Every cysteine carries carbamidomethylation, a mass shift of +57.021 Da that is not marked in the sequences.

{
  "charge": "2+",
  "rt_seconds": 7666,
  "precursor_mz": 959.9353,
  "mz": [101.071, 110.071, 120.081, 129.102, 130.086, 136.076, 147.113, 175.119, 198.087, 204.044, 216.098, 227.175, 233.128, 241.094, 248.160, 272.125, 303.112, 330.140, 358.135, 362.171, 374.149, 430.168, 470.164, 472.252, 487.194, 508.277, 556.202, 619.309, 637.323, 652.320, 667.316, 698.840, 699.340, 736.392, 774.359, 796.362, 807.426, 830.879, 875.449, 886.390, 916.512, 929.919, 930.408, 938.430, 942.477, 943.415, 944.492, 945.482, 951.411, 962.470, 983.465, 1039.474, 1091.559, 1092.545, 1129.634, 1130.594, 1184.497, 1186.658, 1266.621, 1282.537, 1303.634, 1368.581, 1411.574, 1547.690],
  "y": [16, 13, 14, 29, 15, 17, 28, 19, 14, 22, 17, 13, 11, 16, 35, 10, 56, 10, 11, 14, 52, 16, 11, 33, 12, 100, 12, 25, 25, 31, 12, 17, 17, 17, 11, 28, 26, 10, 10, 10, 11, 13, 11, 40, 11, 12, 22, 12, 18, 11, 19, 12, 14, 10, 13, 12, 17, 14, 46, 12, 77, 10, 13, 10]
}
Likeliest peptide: [Carbamyl]-SQNGGEPDFHAVEPYTK
Estimated confidence: high
Mods: carbamylation on the N-terminus | Molecular formula: C83H119N23O30 | Error: +3.5 ppm | Intensity explained: 51% | Cleavages seen: 12 of 16 | Protein match: Signal transducer and activator of transcription 1-alpha/beta (STAT1, P42224) | Neutral mass: 1917.856 Da | Order not fixed by the main ion series: S1-Q2, N3-G4, P7-D8, P14-Y15
Peaks accounted for: 101.07 -> immonium Q | 110.07 -> immonium H | 120.08 -> immonium F | 129.10 -> y1-H2O | 130.09 -> y1-NH3 | 136.08 -> immonium Y | 147.11 -> y1 | 241.09 -> b2-H2O | 248.16 -> y2 | 358.14 -> internal NGGE | 362.17 -> internal PYT | 430.17 -> b4 | 470.16 -> b5-NH3 | 487.19 -> b5 | 508.28 -> y4 | 619.31 -> y5-H2O | 637.32 -> y5 | 652.32 -> y11++ | 667.32 -> internal PDFHAV | 736.39 -> y6 | 807.43 -> y7 | 830.88 -> y15++ | 886.39 -> y16-NH3++ | 944.49 -> y8 | 951.41 -> precursor-NH3++ | 1091.56 -> y9 | 1282.54 -> b12 | 1303.63 -> y11 | 1411.57 -> b13

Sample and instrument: Sample source (organism): Homo sapiens. Recorded for this sample: material: cell line; strain: KURAMOCHI. Protease for the digest: trypsin. The experiment used HCD for fragmentation.